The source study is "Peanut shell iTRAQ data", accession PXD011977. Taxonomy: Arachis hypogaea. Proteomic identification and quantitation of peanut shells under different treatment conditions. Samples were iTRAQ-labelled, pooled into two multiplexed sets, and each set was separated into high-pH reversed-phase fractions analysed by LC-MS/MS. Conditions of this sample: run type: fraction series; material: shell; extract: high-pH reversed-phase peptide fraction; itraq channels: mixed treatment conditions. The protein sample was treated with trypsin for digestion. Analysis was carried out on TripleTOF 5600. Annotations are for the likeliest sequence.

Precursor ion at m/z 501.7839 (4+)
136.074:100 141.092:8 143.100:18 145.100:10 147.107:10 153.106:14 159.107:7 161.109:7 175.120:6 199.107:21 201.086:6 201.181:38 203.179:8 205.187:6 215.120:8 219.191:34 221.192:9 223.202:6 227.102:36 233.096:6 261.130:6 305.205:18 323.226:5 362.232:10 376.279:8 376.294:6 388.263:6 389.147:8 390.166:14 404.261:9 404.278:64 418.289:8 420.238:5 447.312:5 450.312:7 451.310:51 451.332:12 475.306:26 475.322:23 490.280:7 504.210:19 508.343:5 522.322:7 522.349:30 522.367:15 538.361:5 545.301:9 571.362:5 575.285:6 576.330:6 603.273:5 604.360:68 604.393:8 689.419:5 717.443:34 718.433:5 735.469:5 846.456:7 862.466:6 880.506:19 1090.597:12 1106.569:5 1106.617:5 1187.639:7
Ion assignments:
ion	m/z
y1	451.310
y2	522.349
y4	735.469
b1	404.278
b2	475.322
b3	604.360
b4	717.443
b5	880.506
b7	1106.617
y3-NH3	604.393
y4-NH3	718.433
a1	376.279
int PE-CO	199.107
int AE	201.086
int PE	227.102
int YPE	390.166
int PEYN	504.210
int PEYNV	603.273
immonium Y	136.074
Top candidate: (itraq8)-VAELYPEYNVAK(itraq8)
Probability: 0.99
Formula: C79[13C]14H146N20[15N]2O26
Precursor mass error: -6.2 ppm
Intensity explained: 55%
Cleavages seen: 9 of 11
Precursor neutral mass: 2003.106 Da